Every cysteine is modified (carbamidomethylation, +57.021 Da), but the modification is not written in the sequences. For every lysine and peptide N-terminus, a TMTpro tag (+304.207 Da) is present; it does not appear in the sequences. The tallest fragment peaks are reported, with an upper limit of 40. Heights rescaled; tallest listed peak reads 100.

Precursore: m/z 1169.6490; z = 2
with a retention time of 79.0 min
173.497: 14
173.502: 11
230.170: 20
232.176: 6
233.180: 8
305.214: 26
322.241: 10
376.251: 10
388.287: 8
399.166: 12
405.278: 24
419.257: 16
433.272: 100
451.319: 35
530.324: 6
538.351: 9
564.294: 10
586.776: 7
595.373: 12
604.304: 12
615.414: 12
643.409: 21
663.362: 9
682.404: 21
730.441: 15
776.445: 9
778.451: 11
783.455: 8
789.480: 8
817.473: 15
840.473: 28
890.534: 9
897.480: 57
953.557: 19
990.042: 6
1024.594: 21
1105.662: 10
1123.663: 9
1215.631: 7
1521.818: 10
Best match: QPISSPWDVALGTSGSK
Conf.: 99%
Calculated monoisotopic mass: 2337.2826 Da
Share of listed intensity explained: 65%
Protein: NHL repeat containing 2 (Nhlrc2, A0ABK0M4I3)
Protein positions: 333-349
Measured neutral mass: 2337.283 Da
Order not fixed by the main ion series: P6-D8
Annotated peaks: y1 (451.319), y2 (538.351), y3 (595.373), y4 (682.404), y5 (783.455), y6 (840.473), y7 (953.557), y8 (1024.594), y9 (1123.663), y12 (1521.818), b1 (433.272), b2 (530.324), b3 (643.409), b4 (730.441), b5 (817.473), b8 (1215.631), y9-H2O (1105.662), a1 (405.278), a3 (615.414), a5 (789.480), internal-PWD (399.166), whole tag (305.214)

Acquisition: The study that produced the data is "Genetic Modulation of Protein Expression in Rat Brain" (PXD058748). This one is from Rattus norvegicus. Cleaved with trypsin. The instrument was Orbitrap Fusion, and the fragmentation method was HCD.